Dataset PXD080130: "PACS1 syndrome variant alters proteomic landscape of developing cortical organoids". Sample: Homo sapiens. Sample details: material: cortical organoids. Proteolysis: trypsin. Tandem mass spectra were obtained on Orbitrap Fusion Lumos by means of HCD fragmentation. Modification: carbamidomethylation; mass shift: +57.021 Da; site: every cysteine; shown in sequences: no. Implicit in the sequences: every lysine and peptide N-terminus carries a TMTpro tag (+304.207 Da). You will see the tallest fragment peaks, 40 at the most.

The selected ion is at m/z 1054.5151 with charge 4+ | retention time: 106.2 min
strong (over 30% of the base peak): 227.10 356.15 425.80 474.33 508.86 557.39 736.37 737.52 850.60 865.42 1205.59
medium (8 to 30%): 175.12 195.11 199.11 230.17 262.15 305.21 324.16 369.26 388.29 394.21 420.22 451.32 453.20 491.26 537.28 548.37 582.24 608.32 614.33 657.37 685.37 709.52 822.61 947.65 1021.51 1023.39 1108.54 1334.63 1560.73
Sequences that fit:
1. KLPPPPPQAPPEEENES(+79.97)EPEEPSGVEGAAFQSR	very likely, 90%
PTMs: phosphorylation on S17 | Elemental formula: C169[13C]14H283N42[15N]4O65P | Calculated monoisotopic mass: 4214.0342 Da | Taxon: Homo sapiens
Fragment assignments: y1 +R 175.12; y2 +S 262.15; y4 +FQ 537.28; y5 +A 608.32; y7 +GA 736.37; y8 +E 865.42; y10 +GV 1021.51; y11 +S 1108.54; y12 +P 1205.59; y13 +E 1334.63; y15 +PE 1560.73; b1 +K 737.52; b1^2 369.26; b2 +L 850.60; b2^2 425.80; b3 +P 947.65; b3^2 474.33; a1 709.52; a2 822.61; PP internal 195.11; PE-CO internal 199.11; PE internal 227.10; PPE internal 324.16; PEE internal 356.15; PPQA internal 394.21; PPPQ internal 420.22; PPEE internal 453.20; PPPQA internal 491.26; PPEEE internal 582.24; PPPPPQ internal 614.33; tag ion 305.21